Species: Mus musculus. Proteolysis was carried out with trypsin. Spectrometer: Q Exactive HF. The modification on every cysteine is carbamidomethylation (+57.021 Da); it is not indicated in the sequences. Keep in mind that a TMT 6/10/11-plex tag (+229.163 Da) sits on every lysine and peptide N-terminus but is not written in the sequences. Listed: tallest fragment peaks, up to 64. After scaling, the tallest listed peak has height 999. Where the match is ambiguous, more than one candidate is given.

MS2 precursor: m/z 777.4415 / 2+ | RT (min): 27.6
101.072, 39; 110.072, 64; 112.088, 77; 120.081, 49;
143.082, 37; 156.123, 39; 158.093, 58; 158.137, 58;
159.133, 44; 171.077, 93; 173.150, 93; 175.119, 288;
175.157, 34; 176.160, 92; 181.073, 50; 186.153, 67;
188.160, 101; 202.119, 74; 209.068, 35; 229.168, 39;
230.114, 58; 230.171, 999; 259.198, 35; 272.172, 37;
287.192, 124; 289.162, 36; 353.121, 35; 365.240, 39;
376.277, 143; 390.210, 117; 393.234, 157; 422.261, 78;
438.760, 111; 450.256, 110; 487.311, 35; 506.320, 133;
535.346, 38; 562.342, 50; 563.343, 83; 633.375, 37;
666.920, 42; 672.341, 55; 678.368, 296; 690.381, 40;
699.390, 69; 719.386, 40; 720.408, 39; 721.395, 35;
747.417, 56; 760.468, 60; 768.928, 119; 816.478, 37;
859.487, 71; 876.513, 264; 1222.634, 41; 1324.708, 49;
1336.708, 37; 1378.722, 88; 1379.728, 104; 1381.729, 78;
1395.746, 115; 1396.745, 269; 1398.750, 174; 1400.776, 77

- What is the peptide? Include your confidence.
  GYLDKETNR
Assignment confidence: 99%

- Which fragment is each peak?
  immonium R-NH3: 112.09
y1-NH3: 158.09
y1: 175.12
cleaved tag: 230.17
a1: 259.20
b1: 287.19
y2: 289.16
y3: 390.21
a2: 422.26
y5 2+: 438.76
b2: 450.26
a3: 535.35
b3: 563.34
b4: 678.37
b8 2+: 690.38
p-NH3 2+: 768.93
y5-NH3: 859.49
y5: 876.51

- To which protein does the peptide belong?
  Plectin (Plec, Q9QXS1), residues 3305 to 3313.

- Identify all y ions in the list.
  y1, y2, y3 and y5.

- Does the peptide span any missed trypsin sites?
  Total missed: 1 (after K5).

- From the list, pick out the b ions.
  b1, b2, b3, b4 and b8.